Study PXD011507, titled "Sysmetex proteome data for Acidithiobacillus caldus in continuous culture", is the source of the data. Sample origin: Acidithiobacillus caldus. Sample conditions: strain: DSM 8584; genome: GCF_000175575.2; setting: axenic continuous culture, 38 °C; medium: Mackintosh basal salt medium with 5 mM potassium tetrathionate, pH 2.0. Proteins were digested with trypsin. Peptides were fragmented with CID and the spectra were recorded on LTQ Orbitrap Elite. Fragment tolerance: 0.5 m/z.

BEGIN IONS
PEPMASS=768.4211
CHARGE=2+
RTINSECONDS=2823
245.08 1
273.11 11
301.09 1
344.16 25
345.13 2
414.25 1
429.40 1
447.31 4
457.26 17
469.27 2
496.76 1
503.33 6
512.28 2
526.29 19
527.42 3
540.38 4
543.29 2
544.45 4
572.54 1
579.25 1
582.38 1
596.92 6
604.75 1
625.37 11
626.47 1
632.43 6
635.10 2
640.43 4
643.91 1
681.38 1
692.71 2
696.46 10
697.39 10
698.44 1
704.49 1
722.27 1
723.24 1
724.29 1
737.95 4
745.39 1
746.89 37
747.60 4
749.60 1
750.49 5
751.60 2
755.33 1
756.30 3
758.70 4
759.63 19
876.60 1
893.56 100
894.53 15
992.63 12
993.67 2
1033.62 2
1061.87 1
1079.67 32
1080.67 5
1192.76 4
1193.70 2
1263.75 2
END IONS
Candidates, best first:
#1 [+43.0058]-TGAAISVPVGHGTLGR (prob. 90%)
Formula: C65H110N22O21 | Calculated mass: 1534.8216 Da | Precursor mass error: +3.9 ppm | Explained intensity: 78% | Cleavages seen: 9 of 15 | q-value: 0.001 | From protein: ATP synthase subunit beta (atpD, A0A1E7YWP9) | Residues: 78-93 | Protein's organism: Acidithiobacillus caldus | Neutral mass: 1534.828 Da | Stretches of unproven order: G2-A3, P8-V9, G12-R16
Peaks accounted for:
y9: 893.56
y11: 1079.67
b4: 344.16
b6-H2O: 526.29
prec-H2O^2: 759.63
b5: 457.26
y9 13C: 894.53
y10: 992.63
b3: 273.11
b7-H2O: 625.37
y15^2: 696.46
y7: 697.39
y12^2: 596.92
y13^2: 632.43
y5: 503.33
y11 13C: 1080.67
y11^2: 540.38
b6: 544.45
y9^2: 447.31
y12: 1192.76
y6: 640.43
b6-H2O 13C: 527.42
y13: 1263.75
y12 13C: 1193.70
b11: 1033.62
y10 13C: 993.67
y7 13C: 698.44
b7-H2O 13C: 626.47